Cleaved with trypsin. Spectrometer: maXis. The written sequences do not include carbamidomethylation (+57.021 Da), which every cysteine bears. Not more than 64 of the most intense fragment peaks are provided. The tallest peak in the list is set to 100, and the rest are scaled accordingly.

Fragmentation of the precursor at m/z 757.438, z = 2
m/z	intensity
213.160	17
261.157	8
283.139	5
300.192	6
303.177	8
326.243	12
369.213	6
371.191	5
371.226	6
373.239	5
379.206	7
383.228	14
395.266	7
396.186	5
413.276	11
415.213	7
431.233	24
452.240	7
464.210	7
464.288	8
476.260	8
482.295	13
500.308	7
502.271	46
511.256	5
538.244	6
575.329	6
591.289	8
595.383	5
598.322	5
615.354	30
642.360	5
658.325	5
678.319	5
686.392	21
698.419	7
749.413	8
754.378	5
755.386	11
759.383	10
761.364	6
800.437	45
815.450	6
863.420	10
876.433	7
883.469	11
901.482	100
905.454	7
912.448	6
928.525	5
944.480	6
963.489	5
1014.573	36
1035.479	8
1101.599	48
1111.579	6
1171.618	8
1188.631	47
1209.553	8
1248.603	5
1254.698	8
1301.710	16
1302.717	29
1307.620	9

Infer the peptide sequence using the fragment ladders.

With m/z 757.438 and charge 2+, the precursor has a neutral mass of 1512.861 Da.

y ladder as read from the C-terminus, with water plus a proton (19.018) as the base:
y2 303.177: +284.159 = possibly Q + R
y3 431.233: +128.056 = Q
y4 502.271: +71.038 = A
y5 615.354: +113.083 = L/I
y6 686.392: +71.038 = A
y7 800.437: +114.045 = N
y8 901.482: +101.045 = T
y9 1014.573: +113.091 = L/I
y10 1101.599: +87.026 = S
y11 1188.631: +87.032 = S
y12 1301.710: +113.079 = L/I
End of the y ladder to MH+: 212.16 = possibly L/I + V

b-ion ladder, read starting at the N-terminus, from a single proton (1.007):
b2 213.160: +212.153 = possibly L/I + V
b3 326.243: +113.083 = L/I
b4 413.276: +87.033 = S
b5 500.308: +87.032 = S

These singly charged ions give only part of the sequence: [gap 212.153]LSSLTNALAQ[gap 284.159]. Any L could be I.

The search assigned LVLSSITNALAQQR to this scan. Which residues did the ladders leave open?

LV accounts for the 212.153 gap (calc. 212.152).
QR accounts for the 284.159 gap (calc. 284.160).
The peptide's calculated mass is 1512.862 Da.

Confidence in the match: firm, 99%
Identified fragments: 303.18 (y2) | 431.23 (y3) | 502.27 (y4) | 615.35 (y5) | 686.39 (y6) | 800.44 (y7) | 901.48 (y8) | 1014.57 (y9) | 1101.60 (y10) | 1188.63 (y11) | 1301.71 (y12) | 213.16 (b2) | 326.24 (b3) | 413.28 (b4) | 500.31 (b5) | 598.32 (y5-NH3) | 883.47 (y8-H2O) | 642.36 (y12-H2O 2+) | 395.27 (b4-H2O) | 482.30 (b5-H2O) | 595.38 (b6-H2O) | 300.19 (VLS internal)